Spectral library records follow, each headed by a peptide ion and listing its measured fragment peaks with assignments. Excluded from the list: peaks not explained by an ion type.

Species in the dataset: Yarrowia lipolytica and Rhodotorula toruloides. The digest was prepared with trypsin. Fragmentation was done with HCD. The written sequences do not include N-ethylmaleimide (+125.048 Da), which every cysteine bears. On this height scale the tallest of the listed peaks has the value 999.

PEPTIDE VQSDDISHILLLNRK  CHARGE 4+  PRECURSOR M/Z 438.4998
- 110.070 | 142 = Imm-H,
- 175.070 | 150 = int SD-28,
- 201.122 | 65 = int IS,
- 203.065 | 238 = int SD,
- 211.107 | 160 = b2-17,
- 225.097 | 192 = int SH,
- 228.133 | 217 = b2,
- 251.150 | 50 = int HI,
- 265.673 | 68 = y4^2+,
- 318.092 | 160 = int SDD,
- 336.221 | 56 = y8^3+,
- 338.181 | 149 = int ISH,
- 365.232 | 48 = y9^3+,
- 378.755 | 59 = y6^2+,
- 402.925 | 54 = y10^3+,
- 417.255 | 281 = y3,
- 435.300 | 88 = y7^2+,
- 441.269 | 61 = y11^3+,
- 451.266 | 74 = int ISHI,
- 453.207 | 65 = int DISH,
- 479.611 | 125 = y12^3+,
- 503.828 | 273 = y8^2+,
- 508.622 | 259 = y13^3+,
- 530.340 | 467 = y4,
- 547.345 | 819 = y9^2+,
- 603.887 | 405 = y10^2+,
- 643.424 | 505 = y5,
- 652.394 | 54 = y11-18^2+,
- 661.400 | 999 = y11^2+,
- 709.909 | 61 = y12-18^2+,
- 718.913 | 546 = y12^2+,
- 756.507 | 716 = y6,
- 762.424 | 197 = y13^2+,
- 869.592 | 299 = y7
Probability: 99%

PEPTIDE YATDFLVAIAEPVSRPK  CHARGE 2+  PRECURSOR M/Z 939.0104
- 120.080 | 103 = Imm-F,
- 451.181 | 187 = b4,
- 683.427 | 227 = y6,
- 812.467 | 223 = y7,
- 883.503 | 527 = y8,
- 996.595 | 288 = y9,
- 1067.630 | 999 = y10,
- 1166.697 | 517 = y11,
- 1279.773 | 209 = y12
Probability: 99%

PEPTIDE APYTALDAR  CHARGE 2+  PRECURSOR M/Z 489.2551
- 136.074 | 200 = Imm-Y,
- 141.101 | 389 = a2,
- 169.095 | 329 = b2,
- 173.091 | 62 = int TA,
- 175.117 | 107 = y1,
- 233.127 | 228 = int PY-28,
- 246.154 | 611 = y2,
- 261.121 | 126 = int PY,
- 265.116 | 52 = int YT,
- 314.148 | 49 = b3-18,
- 332.159 | 74 = b3,
- 344.156 | 59 = y3-17,
- 361.180 | 78 = y3,
- 396.201 | 57 = y7-18^2+,
- 405.206 | 100 = y7^2+,
- 415.193 | 68 = b4-18,
- 433.206 | 92 = b4,
- 444.730 | 279 = y8-18^2+,
- 453.735 | 875 = y8^2+,
- 474.263 | 136 = y4,
- 480.244 | 180 = precursor-18^2+,
- 528.277 | 55 = y5-17,
- 545.301 | 410 = y5,
- 599.308 | 46 = b6-18,
- 646.347 | 999 = y6,
- 661.314 | 62 = int PYTALD,
- 732.354 | 59 = b7,
- 791.395 | 76 = y7-18,
- 809.409 | 929 = y7,
- 906.457 | 68 = y8
Probability: 99%

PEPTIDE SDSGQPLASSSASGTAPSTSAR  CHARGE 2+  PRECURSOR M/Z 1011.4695
- 457.168 | 116 = b5-18,
- 475.178 | 240 = b5,
- 618.318 | 475 = y6,
- 685.319 | 126 = b7,
- 689.352 | 175 = y7,
- 756.357 | 237 = b8,
- 765.370 | 140 = y17-18^2+,
- 774.384 | 959 = y17^2+,
- 847.426 | 320 = y9,
- 934.460 | 267 = y10,
- 1005.487 | 207 = y11,
- 1092.536 | 235 = y12,
- 1179.561 | 439 = y13,
- 1266.586 | 662 = y14,
- 1337.633 | 473 = y15,
- 1450.712 | 193 = y16,
- 1547.760 | 999 = y17
Probability: 99%

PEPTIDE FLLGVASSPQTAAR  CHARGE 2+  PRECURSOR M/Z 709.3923
- 120.080 | 206 = Imm-F,
- 171.113 | 47 = int LG,
- 175.119 | 73 = y1,
- 228.136 | 55 = int GVA,
- 233.163 | 335 = a2,
- 246.156 | 67 = y2,
- 261.158 | 374 = b2,
- 341.218 | 80 = int LGVA,
- 643.349 | 289 = y6,
- 730.383 | 290 = y7,
- 817.416 | 593 = y8,
- 888.451 | 999 = y9,
- 987.520 | 158 = y10,
- 1044.539 | 718 = y11,
- 1157.620 | 237 = y12
Probability: 99%